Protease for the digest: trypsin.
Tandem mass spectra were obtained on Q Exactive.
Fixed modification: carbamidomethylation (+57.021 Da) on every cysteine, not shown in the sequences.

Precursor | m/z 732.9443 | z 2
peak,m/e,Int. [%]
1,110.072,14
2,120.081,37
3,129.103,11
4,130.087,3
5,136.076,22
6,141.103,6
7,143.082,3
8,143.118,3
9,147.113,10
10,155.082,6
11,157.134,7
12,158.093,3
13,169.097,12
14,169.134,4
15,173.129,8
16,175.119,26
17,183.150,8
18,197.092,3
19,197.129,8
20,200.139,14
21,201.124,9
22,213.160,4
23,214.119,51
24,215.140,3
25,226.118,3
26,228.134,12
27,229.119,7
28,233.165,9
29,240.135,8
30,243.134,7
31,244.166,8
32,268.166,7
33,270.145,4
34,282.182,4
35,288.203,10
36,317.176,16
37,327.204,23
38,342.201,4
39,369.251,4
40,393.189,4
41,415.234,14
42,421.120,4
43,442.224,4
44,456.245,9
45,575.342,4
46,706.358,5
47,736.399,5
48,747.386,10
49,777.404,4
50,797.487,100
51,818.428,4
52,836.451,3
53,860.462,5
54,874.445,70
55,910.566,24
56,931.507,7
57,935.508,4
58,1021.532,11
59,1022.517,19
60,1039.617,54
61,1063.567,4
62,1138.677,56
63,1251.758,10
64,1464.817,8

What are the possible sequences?
#1 VNIVEIPGILEIR - 0.99

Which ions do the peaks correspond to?
155.082 int PG; 158.093 y1-NH3; 175.119 y1; 197.092 b2-NH3; 200.139 int NI-CO; 201.124 int VE-CO; 213.160 int IV; 214.119 b2; 215.140 int EI-CO; 228.134 int NI; 229.119 int VE; 243.134 int EI; 268.166 int IPG; 288.203 y2; 327.204 b3; 342.201 int IVE; 456.245 int NIVE; 797.487 y7; 910.566 y8; 1039.617 y9; 1138.677 y10; 1251.758 y11